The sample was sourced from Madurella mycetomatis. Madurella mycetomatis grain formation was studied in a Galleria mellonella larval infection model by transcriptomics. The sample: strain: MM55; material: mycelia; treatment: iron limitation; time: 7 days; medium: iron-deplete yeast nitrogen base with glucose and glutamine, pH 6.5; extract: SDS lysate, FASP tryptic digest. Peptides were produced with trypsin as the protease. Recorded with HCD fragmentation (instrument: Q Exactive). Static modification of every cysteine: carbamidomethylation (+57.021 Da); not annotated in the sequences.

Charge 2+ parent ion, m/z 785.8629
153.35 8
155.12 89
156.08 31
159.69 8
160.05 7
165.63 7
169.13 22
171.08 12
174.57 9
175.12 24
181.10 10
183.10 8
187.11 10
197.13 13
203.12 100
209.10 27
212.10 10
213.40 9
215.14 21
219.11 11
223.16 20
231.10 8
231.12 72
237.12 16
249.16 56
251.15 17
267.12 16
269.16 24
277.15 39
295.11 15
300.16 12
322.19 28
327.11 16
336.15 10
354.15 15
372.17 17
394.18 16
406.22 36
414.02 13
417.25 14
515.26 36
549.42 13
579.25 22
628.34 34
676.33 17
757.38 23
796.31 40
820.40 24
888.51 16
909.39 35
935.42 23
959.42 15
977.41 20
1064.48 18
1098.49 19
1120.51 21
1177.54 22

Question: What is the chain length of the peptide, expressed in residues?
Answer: The peptide is 13 residues long.

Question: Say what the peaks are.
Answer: 156.08 [y1 +H] | 269.16 [y2 +I] | 406.22 [y3 +H] | 820.40 [y7] | 935.42 [y8 +D] | 1064.48 [y9 +E] | 1177.54 [y10 +L] | 231.12 [b2 +VM] | 394.18 [b3 +Y] | 251.15 [y2-H2O] | 203.12 [a2] | 300.16 [internal DIA] | 322.19 [internal IAH]

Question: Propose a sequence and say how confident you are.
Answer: VMYLEDDDIAHIH
Match confidence: 99%

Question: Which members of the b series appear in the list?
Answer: b2 and b3.

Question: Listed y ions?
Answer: y1, y2, y3, y7, y8, y9 and y10.

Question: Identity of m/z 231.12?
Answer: At m/z 231.12 the ion is b2, which denotes the first 2 residues (VM), charge 1+.